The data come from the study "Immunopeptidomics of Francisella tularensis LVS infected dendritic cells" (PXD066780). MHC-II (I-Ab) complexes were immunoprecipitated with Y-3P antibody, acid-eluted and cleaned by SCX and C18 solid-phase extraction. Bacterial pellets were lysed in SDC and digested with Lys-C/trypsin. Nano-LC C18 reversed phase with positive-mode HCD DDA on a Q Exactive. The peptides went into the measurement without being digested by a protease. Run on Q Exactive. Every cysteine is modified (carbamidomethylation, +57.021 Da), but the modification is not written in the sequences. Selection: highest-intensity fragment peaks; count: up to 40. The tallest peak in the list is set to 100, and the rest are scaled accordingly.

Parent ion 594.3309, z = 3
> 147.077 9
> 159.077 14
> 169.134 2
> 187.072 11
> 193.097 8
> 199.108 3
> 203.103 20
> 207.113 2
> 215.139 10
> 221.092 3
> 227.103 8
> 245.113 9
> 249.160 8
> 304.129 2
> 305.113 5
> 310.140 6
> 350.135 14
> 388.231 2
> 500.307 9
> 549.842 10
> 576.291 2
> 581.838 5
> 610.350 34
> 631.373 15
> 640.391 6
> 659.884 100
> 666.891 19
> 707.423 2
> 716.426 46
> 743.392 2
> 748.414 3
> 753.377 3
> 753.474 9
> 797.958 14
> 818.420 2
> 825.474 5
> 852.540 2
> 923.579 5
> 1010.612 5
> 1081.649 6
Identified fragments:
- 159.077: a2
- 187.072: b2
- 193.097: internal GY-CO
- 221.092: internal GY
- 350.135: b3
- 388.231: y3
- 549.842: y10^2+
- 631.373: y11^2+
- 640.391: y5-NH3
- 659.884: y12^2+
- 707.423: y13-H2O^2+
- 716.426: y13^2+
- 753.474: y6-NH3
- 797.958: y14^2+
- 852.540: y7-NH3
- 923.579: y8-NH3
- 1010.612: y9-NH3
- 1081.649: y10-NH3
Proposed sequence: DAYLGYASAVILRNRV 90%
Mods: none | Chemical formula: C80H129N23O23 | Backbone bonds with an ion: 6 of 15 | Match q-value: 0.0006 | Stretches of unproven order: D1-A2, A7-R13, N14-V16